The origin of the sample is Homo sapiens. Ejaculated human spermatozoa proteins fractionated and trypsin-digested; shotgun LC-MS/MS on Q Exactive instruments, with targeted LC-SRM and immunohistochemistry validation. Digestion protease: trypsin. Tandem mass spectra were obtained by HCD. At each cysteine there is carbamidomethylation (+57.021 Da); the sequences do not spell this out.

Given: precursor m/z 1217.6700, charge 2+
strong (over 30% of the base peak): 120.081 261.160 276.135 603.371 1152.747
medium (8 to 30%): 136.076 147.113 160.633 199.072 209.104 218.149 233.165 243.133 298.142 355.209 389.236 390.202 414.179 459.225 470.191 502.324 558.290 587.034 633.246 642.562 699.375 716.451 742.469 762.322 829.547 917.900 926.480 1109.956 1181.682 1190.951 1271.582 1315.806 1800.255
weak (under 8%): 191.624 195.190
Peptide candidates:
#1 FLESVEGNQNYPLLLLTLLEK with an M+1 precursor (prob. 0.90)
Formula: C113H181N25O34
Explained intensity: 58%
Measured neutral mass: 2433.325 Da (M+1 peak)
Matched peaks:
imm. F: 120.08
imm. Y: 136.08
y1: 147.11
a2: 233.17
internal LE: 243.13
b2: 261.16
y3: 389.24
b3: 390.20
b4-H2O: 459.23
y4: 502.32
b5-H2O: 558.29
y5: 603.37
y6: 716.45
y7: 829.55
y10: 1152.75
y11: 1315.81